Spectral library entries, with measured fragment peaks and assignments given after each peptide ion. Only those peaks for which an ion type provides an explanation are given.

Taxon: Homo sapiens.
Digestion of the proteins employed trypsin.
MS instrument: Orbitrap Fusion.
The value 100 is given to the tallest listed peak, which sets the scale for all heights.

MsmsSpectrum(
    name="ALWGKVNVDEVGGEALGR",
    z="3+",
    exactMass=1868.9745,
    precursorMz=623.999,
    msms={157.133: (15, "a2"), 159.091: (8, "imm W"), 175.119: (2, "y1"), 185.128: (6, "b2"), 232.140: (3, "y2"), 245.076: (2, "internal DE"), 313.188: (1, "internal VNV"), 345.224: (2, "y3"), 372.203: (2, "internal WGK"), 416.261: (6, "y4"), 471.272: (1, "internal WGKV"), 545.304: (3, "y5"), 602.325: (18, "y6"), 659.348: (100, "y7"), 758.417: (18, "y8"), 769.433: (1, "b7"), 868.506: (2, "b8"), 887.464: (8, "y9"), 983.539: (7, "b9"), 1002.482: (8, "y10"), 1112.571: (25, "b10"), 1215.589: (8, "y12"), 1499.782: (8, "y15"), 1685.869: (32, "y16")}
)
Confidence in the match: confident, 99%